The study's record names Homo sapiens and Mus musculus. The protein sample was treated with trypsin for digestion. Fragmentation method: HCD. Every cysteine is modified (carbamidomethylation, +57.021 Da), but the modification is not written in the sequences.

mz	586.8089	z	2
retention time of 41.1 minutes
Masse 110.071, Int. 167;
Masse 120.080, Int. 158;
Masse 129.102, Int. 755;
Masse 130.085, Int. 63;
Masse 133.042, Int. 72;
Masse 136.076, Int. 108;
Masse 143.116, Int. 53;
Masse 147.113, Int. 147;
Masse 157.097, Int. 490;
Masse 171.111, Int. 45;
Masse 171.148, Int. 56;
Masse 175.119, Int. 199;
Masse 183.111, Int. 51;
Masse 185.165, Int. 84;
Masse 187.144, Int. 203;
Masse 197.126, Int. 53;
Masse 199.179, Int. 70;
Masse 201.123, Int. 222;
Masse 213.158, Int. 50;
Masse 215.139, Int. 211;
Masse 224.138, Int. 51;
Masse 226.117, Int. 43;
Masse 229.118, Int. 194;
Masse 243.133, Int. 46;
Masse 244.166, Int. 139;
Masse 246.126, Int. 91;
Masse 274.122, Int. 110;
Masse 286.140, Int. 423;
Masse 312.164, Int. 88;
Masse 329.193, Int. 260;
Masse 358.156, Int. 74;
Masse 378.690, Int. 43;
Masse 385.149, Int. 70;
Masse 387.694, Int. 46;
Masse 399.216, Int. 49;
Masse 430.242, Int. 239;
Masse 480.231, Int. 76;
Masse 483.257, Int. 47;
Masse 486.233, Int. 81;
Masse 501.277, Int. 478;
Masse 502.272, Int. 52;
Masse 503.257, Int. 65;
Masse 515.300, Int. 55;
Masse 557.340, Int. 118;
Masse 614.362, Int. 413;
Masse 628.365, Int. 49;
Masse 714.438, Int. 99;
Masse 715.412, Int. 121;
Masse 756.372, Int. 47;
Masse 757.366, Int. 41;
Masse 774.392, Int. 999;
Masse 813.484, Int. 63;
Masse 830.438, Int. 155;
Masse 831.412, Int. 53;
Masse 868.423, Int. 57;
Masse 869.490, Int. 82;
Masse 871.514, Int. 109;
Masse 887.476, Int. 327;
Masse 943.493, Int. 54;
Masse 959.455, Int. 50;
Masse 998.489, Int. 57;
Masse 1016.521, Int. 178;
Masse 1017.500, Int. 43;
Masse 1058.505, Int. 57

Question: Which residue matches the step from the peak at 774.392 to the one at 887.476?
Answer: Between the peaks lies a gap of 113.084, matching leucine or isoleucine (L/I), for which the residue mass is 113.084.

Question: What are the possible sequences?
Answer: GVEICIATPGR (confidence 0.99)

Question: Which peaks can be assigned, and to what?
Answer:
- a2, 129.10
- imm. C(cam), 133.04
- b2, 157.10
- y1, 175.12
- internal VE-CO, 201.12
- internal EI-CO, 215.14
- internal VE, 229.12
- internal EI, 243.13
- internal IC-CO, 246.13
- internal IC, 274.12
- b3, 286.14
- y3-NH3, 312.16
- y3, 329.19
- y7-H2O^2, 378.69
- y4, 430.24
- y5, 501.28
- y6, 614.36
- y7-NH3, 757.37
- y7, 774.39
- y8, 887.48
- b10, 998.49
- y9, 1016.52

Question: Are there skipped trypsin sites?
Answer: Count: 0.